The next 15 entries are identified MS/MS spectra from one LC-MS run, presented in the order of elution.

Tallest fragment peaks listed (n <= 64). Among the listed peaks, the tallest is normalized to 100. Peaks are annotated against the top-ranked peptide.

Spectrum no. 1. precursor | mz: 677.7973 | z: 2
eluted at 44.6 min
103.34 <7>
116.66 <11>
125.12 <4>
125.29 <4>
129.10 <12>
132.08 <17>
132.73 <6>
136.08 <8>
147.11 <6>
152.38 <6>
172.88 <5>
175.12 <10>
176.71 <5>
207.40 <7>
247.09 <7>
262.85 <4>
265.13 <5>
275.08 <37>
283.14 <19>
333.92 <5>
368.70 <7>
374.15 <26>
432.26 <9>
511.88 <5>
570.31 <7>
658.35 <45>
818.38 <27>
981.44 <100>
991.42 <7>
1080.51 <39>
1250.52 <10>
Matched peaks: imm. Y = 136.08, y1 = 175.12, a2 = 247.09, b2 = 275.08, b3 = 374.15, y4 = 432.26, y6 = 658.35, y7 = 818.38, y8 = 981.44, y9 = 1080.51
First choice: NC[Carbamidomethyl]VYC[Carbamidomethyl]PESGIR (prob. 99%)

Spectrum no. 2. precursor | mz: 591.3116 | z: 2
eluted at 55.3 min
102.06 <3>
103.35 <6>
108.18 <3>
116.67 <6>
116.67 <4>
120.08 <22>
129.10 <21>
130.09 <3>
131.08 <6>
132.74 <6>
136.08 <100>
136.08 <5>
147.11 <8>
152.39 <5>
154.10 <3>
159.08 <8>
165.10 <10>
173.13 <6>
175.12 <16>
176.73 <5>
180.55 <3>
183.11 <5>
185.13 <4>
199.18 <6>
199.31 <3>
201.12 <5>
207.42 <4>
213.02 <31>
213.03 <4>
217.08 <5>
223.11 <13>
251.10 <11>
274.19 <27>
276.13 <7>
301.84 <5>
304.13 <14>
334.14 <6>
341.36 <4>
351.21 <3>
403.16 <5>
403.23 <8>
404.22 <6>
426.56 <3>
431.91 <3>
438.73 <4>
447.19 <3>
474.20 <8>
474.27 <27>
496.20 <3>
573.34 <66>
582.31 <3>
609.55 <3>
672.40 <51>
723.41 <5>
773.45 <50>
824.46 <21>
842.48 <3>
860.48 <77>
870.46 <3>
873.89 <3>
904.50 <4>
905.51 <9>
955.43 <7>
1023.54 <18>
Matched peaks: imm. E = 102.06, a2 = 131.08, imm. Y = 136.08, b2 = 159.08, int(TV-CO) = 173.13, y1 = 175.12, int(TV-H2O) = 183.11, int(TV) = 201.12, int(SY-CO) = 223.11, int(SY) = 251.10, y2 = 274.19, b3-H2O = 304.13, y3 = 403.23, y4 = 474.27, y5 = 573.34, prec-H2O++ = 582.31, y6 = 672.40, y7 = 773.45, y8-H2O = 842.48, y8 = 860.48, y9 = 1023.54
First choice: ASYSTVVAEVR (prob. 99%)

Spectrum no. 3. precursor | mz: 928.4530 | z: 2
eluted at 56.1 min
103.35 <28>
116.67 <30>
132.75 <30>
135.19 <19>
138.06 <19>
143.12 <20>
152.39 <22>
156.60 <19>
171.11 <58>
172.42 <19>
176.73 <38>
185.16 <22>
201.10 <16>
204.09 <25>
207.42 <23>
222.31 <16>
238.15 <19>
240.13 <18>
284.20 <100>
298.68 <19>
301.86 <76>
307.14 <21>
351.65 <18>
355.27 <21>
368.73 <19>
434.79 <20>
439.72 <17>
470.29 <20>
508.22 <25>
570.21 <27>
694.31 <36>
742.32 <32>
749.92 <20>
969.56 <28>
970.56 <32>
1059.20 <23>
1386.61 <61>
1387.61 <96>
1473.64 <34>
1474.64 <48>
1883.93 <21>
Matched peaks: a2 = 143.12, b2 = 171.11, b3 = 284.20, y2 = 307.14, b5 = 470.29, y4 = 508.22, y6 = 742.32, y11 = 1386.61, y11 13C = 1387.61, y12 = 1473.64, y12 13C = 1474.64
First choice: AVLVSPQYQQAYSNC[Carbamidomethyl]K (prob. 90%)

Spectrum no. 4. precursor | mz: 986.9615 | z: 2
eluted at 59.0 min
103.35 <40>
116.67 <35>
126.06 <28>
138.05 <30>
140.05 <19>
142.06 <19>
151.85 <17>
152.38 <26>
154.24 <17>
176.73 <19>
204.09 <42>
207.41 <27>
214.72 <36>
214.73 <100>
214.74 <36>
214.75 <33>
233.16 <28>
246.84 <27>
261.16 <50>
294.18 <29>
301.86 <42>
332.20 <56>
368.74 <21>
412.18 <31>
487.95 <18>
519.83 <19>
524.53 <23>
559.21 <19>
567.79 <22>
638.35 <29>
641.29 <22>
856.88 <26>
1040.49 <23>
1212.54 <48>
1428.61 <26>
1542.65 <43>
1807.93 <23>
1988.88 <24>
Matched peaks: a2 = 233.16, b2 = 261.16, y2 = 294.18, b3 = 332.20, y5 = 638.35, y16++ = 856.88, y9 = 1040.49, y11 = 1212.54, y13 = 1428.61, y14 = 1542.65
First choice: LFAVNSEGDSEADTKDFK (prob. 90%)

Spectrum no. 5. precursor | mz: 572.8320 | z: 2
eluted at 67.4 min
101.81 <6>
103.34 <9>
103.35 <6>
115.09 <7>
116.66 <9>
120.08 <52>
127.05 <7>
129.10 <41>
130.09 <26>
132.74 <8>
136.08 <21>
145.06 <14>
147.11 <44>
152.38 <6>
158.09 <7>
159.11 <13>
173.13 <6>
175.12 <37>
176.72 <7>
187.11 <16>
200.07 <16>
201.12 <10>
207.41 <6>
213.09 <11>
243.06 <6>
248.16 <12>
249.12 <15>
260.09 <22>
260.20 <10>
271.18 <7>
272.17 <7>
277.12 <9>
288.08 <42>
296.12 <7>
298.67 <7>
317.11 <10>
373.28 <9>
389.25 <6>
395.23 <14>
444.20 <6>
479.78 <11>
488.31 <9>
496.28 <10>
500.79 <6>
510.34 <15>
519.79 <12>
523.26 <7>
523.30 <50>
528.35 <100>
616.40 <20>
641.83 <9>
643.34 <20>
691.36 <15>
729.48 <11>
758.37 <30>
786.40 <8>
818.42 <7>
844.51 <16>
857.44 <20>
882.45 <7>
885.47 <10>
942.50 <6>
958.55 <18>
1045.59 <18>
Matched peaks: y1-H2O = 129.10, y1-NH3 = 130.09, y1 = 147.11, a2 = 159.11, b2 = 187.11, y2 = 260.20, int(SND) = 317.11, y3 = 373.28, y8++ = 479.78, y4 = 488.31, y9++ = 523.30, y5 = 616.40, y6 = 729.48, y7 = 844.51, b8 = 885.47, y8 = 958.55, y9 = 1045.59
First choice: VSNDLKDLLK (prob. 99%)

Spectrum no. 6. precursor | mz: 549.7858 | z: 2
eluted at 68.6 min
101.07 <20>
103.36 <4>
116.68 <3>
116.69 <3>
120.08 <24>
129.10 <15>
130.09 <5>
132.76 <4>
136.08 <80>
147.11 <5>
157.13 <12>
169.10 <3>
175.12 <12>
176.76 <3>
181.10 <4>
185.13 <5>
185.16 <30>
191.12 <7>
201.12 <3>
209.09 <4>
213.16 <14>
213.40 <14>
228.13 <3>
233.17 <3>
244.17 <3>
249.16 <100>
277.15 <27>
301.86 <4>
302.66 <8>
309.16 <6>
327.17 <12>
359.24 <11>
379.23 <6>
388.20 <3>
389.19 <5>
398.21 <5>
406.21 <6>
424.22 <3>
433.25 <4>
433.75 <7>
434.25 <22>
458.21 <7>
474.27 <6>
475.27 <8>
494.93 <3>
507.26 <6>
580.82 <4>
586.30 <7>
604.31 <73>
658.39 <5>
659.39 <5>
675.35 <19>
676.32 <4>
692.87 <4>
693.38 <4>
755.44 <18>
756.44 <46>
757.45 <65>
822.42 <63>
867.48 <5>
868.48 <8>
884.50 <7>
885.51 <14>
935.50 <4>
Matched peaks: imm. Q = 101.07, imm. F = 120.08, y1-H2O = 129.10, y1-NH3 = 130.09, imm. Y = 136.08, y1 = 147.11, int(AP) = 169.10, a2 = 249.16, b2 = 277.15, y5++ = 302.66, int(PTQ-H2O) = 309.16, int(PTQ) = 327.17, y3-H2O = 388.20, y3-NH3 = 389.19, int(APTQ) = 398.21, y3 = 406.21, b3 = 424.22, int(PTQM) = 458.21, y4 = 507.26, y5-H2O = 586.30, y5 = 604.31, y6 = 675.35, y7 = 822.42, y8 = 935.50
First choice: YIFAPTQMK (prob. 99%)

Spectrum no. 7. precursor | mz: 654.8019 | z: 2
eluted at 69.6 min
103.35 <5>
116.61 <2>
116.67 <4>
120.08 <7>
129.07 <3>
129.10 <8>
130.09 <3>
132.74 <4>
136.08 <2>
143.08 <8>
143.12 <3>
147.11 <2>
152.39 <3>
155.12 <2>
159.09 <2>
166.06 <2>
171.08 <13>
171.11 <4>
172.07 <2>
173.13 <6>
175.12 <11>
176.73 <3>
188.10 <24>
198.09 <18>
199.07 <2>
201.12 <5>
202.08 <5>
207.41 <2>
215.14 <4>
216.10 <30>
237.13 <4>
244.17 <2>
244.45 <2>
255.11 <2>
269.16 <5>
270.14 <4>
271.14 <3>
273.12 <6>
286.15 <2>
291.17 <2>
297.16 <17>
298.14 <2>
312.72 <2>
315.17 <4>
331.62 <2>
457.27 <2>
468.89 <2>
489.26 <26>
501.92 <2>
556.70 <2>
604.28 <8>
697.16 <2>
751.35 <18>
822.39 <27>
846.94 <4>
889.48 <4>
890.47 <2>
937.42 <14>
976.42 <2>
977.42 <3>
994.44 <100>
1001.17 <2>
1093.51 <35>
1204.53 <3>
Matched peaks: imm. F = 120.08, imm. W = 159.09, int(TV-CO) = 173.13, y1 = 175.12, a2 = 188.10, b2-H2O = 198.09, b2-NH3 = 199.07, int(TV) = 201.12, b2 = 216.10, y2-NH3 = 286.15, b3-H2O = 297.16, b3-NH3 = 298.14, b3 = 315.17, y3 = 489.26, y4 = 604.28, y5 = 751.35, y6 = 822.39, y7 = 937.42, y8-H2O = 976.42, y8-H2O 13C = 977.42, y8 = 994.44, y9 = 1093.51
First choice: NTVGDAFDWQR (prob. 99%)

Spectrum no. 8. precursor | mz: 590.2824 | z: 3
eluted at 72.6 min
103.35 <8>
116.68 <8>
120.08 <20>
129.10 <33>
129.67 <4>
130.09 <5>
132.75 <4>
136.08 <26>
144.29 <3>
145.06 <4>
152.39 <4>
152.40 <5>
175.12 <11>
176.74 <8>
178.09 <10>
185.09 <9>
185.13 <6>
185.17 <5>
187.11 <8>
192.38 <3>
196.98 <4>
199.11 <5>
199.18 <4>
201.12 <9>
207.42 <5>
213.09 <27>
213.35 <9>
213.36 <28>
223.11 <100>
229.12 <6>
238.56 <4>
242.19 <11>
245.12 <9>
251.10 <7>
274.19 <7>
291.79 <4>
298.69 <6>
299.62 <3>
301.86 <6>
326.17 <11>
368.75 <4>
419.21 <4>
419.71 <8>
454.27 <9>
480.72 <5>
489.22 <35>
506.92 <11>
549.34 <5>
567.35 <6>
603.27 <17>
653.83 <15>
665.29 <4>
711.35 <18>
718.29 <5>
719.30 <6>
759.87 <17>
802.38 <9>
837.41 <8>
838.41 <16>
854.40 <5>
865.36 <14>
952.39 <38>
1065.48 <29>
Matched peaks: imm. F = 120.08, imm. Y = 136.08, y1 = 175.12, int(PD-CO) = 185.09, int(IS) = 201.12, int(PD) = 213.09, a2 = 223.11, int(DL) = 229.12, int(LK) = 242.19, y4++ = 245.12, b2 = 251.10, int(PDL) = 326.17, int(PDLK) = 454.27, y4 = 489.22, y13+++ = 506.92, int(PDLKI) = 567.35, y5 = 603.27, y11++ = 653.83, y12++ = 711.35, y6 = 718.29, y13++ = 759.87, y7 = 865.36, y8 = 952.39, y9 = 1065.48
First choice: SYPDLKISFDNPC[Carbamidomethyl]GR (prob. 99%)

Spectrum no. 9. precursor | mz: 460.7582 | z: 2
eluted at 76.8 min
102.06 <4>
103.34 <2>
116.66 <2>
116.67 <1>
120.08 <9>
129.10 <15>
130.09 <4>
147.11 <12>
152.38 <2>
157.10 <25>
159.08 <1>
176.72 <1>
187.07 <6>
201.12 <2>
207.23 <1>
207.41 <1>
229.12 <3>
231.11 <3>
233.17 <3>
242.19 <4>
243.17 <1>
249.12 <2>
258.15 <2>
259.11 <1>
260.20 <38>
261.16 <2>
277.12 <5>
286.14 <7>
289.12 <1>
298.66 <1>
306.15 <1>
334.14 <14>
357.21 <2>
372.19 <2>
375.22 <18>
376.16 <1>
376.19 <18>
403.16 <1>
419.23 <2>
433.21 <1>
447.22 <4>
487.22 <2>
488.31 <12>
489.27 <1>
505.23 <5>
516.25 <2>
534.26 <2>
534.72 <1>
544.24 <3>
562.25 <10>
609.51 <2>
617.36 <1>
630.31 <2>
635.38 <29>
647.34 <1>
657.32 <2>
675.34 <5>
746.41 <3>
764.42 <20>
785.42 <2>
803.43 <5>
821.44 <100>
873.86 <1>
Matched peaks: imm. E = 102.06, imm. F = 120.08, a2 = 129.10, y1-NH3 = 130.09, y1 = 147.11, b2 = 157.10, int(GE-CO) = 159.08, int(GE) = 187.07, int(LD-CO) = 201.12, int(LD) = 229.12, int(FL-CO) = 233.17, y2-H2O = 242.19, y2-NH3 = 243.17, int(EF-CO) = 249.12, a3 = 258.15, int(EF-H2O) = 259.11, y2 = 260.20, int(FL) = 261.16, int(EF) = 277.12, b3 = 286.14, int(GEF) = 334.14, y3-H2O = 357.21, y3 = 375.22, int(FLD) = 376.19, b4 = 433.21, int(GEFL) = 447.22, y4 = 488.31, int(FLDL) = 489.27, int(EFLD) = 505.23, y5-H2O = 617.36, y5 = 635.38, y6-H2O = 746.41, y6 = 764.42, y7-H2O = 803.43, y7 = 821.44
First choice: VGEFLDLK (prob. 99%)

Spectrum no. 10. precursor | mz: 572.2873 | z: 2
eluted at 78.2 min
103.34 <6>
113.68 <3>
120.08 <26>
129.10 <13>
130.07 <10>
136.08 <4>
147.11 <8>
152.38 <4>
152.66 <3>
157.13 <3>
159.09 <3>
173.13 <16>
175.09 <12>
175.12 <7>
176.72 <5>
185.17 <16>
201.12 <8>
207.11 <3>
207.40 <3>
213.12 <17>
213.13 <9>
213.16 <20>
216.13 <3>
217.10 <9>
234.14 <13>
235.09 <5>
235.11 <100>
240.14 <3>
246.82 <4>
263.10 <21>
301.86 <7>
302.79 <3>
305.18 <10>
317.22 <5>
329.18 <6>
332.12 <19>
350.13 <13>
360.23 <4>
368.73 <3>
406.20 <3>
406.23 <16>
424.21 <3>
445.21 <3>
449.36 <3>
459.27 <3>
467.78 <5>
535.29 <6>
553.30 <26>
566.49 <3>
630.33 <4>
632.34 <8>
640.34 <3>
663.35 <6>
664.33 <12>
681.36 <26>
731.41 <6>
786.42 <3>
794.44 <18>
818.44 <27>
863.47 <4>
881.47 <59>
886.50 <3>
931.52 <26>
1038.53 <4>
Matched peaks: imm. F = 120.08, y1-H2O = 129.10, y1 = 147.11, int(SL-CO) = 173.13, int(SL) = 201.12, y2-H2O = 216.13, y2 = 234.14, a2 = 235.11, b2 = 263.10, y3 = 305.18, int(SLQ) = 329.18, b3-H2O = 332.12, b3 = 350.13, y4 = 406.23, b4-H2O = 445.21, y5-H2O = 535.29, y5 = 553.30, y6-H2O = 663.35, y6-NH3 = 664.33, y6 = 681.36, y7 = 794.44, y8-H2O = 863.47, y8 = 881.47
First choice: DFSLQFTASK (prob. 99%)

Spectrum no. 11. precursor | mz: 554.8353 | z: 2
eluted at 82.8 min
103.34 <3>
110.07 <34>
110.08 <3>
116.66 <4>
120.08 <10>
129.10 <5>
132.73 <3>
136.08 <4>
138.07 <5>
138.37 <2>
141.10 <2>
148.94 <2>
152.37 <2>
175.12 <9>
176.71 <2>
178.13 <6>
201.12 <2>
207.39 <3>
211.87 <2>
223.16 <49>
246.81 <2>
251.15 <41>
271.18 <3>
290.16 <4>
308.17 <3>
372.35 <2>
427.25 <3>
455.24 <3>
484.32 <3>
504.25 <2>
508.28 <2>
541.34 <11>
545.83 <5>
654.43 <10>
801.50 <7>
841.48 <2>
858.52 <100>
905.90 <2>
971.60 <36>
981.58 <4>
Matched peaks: imm. H = 110.07, imm. F = 120.08, y1 = 175.12, a2 = 223.16, b2 = 251.15, y5++ = 271.18, b3-H2O = 290.16, b3 = 308.17, a4 = 427.25, b4 = 455.24, y4 = 484.32, y5 = 541.34, prec-H2O++ = 545.83, y6 = 654.43, y7 = 801.50, y8 = 858.52, y9 = 971.60
First choice: HLGFLGPVIR (prob. 99%)

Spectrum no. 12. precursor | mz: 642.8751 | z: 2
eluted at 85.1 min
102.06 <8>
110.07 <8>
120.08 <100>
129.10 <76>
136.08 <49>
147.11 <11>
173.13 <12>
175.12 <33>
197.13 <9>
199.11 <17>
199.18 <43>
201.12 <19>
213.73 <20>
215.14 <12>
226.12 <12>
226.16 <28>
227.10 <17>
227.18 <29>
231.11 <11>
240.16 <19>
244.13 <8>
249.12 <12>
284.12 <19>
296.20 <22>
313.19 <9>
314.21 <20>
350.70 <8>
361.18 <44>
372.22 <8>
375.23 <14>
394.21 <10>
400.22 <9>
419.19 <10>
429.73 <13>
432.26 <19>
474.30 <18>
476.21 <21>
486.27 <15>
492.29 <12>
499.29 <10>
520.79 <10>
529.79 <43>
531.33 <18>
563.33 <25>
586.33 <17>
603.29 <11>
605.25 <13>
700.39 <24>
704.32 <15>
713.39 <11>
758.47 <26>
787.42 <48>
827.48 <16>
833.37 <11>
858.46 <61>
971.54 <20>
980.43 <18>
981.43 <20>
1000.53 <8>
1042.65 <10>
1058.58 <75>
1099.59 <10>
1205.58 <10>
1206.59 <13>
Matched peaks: imm. H = 110.07, imm. F = 120.08, int(LS-CO) = 173.13, y1 = 175.12, a2 = 199.18, int(LS) = 201.12, b2 = 227.18, b3-H2O = 296.20, b3 = 314.21, y6++ = 350.70, y7++ = 394.21, y8++ = 429.73, y9++ = 486.27, y4 = 492.29, y10-H2O++ = 520.79, y10++ = 529.79, y5 = 563.33, y11++ = 586.33, y6 = 700.39, y7 = 787.42, y8 = 858.46, y9 = 971.54, y10 = 1058.58
First choice: LLSLASHAGLFR (prob. 99%)

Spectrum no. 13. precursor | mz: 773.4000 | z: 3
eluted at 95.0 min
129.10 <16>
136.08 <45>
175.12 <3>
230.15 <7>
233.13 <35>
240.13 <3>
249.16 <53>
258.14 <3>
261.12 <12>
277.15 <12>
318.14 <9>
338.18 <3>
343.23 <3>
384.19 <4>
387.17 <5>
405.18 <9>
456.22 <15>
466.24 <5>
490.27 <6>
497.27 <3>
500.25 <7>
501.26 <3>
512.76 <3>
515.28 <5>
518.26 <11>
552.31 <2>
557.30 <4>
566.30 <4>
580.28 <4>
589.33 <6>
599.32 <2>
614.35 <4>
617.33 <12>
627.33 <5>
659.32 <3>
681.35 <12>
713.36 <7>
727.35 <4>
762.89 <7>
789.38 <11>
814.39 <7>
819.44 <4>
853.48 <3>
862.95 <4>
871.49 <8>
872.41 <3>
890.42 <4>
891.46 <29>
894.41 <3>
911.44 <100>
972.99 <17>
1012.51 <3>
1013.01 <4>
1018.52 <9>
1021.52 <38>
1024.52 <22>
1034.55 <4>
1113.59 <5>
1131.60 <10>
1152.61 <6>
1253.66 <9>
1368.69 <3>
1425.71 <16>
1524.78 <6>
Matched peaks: imm. Y = 136.08, y1 = 175.12, int(TK) = 230.15, int(YP-CO) = 233.13, int(GSL-H2O) = 240.13, a2 = 249.16, int(GSL) = 258.14, int(YP) = 261.12, b2 = 277.15, int(PYG) = 318.14, y2 = 338.18, int(TKL) = 343.23, int(PYGS) = 405.18, y7++ = 456.22, y3 = 466.24, y8++ = 512.76, int(PYGSL) = 518.26, y4 = 580.28, int(PYGSLV) = 617.33, y10++ = 627.33, y18+++ = 681.35, y12++ = 713.36, y5 = 727.35, y13++ = 762.89, y6 = 814.39, y14++ = 819.44, y15++ = 862.95, y16++ = 891.46, y7-NH3 = 894.41, y7 = 911.44, y17++ = 972.99, y18-H2O++ = 1012.51, y18-NH3++ = 1013.01, y18++ = 1021.52, y8 = 1024.52, y9 = 1152.61, y10 = 1253.66, y11 = 1368.69, y12 = 1425.71, y13 = 1524.78
First choice: LYPYGSLVGDTKLPSFNQYR (prob. 99%)

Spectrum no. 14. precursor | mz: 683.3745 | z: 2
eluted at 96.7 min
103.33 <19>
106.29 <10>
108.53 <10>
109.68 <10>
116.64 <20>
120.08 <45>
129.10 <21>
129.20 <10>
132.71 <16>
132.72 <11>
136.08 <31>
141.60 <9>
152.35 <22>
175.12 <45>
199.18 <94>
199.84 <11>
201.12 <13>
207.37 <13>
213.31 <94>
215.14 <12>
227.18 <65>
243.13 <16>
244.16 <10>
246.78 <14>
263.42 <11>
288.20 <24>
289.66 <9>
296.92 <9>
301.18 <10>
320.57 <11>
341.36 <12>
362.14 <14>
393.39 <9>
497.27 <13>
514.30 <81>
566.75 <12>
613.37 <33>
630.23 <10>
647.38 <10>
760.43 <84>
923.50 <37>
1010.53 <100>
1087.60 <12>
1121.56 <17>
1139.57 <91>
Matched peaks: imm. F = 120.08, imm. Y = 136.08, y1 = 175.12, a2 = 199.18, int(LE-CO) = 215.14, b2 = 227.18, int(LE) = 243.13, y2 = 288.20, y4-NH3 = 497.27, y4 = 514.30, y5 = 613.37, y6 = 760.43, y7 = 923.50, y8 = 1010.53, y9-H2O = 1121.56, y9 = 1139.57
First choice: LLESYFVPELR (prob. 99%)

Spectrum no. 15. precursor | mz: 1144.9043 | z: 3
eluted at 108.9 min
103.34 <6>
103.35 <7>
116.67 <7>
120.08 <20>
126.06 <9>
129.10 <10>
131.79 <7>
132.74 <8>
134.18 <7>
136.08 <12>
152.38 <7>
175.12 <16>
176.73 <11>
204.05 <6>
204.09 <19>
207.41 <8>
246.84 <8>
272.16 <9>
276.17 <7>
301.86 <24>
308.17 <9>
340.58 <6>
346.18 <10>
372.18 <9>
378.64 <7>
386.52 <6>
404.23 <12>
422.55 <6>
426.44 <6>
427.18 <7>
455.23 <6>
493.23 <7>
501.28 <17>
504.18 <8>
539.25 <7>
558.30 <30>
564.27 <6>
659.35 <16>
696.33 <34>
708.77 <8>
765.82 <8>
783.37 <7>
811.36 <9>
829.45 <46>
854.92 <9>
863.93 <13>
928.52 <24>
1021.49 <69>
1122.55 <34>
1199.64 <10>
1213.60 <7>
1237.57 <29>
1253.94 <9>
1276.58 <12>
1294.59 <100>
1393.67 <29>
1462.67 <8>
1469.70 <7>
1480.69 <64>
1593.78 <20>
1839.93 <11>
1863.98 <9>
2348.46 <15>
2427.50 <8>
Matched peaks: imm. F = 120.08, imm. Y = 136.08, y1 = 175.12, int(TGL) = 272.16, int(FK) = 276.17, b3-H2O = 346.18, y3 = 404.23, b4 = 493.23, y5 = 696.33, y6 = 811.36, b16-H2O++ = 854.92, b16++ = 863.93, y8 = 1021.49, y9 = 1122.55, y10 = 1237.57, y11-H2O = 1276.58, y11 = 1294.59, y12 = 1393.67, y13-H2O = 1462.67, b13 = 1469.70, y13 = 1480.69, y14 = 1593.78, b17 = 1839.93
First choice: YSLEGTSVFKIDEVTGLISVGDTPLDYETQR (prob. 90%)

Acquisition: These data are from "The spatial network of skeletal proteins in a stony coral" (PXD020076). Organism: Stylophora pistillata. Recorded for this sample: material: skeleton (cleaned skeletal powder); treatment: BS3 cross-linking; extract: EDTA-soluble skeletal organic matrix. For digestion, trypsin was used. Measured on Q Exactive HF.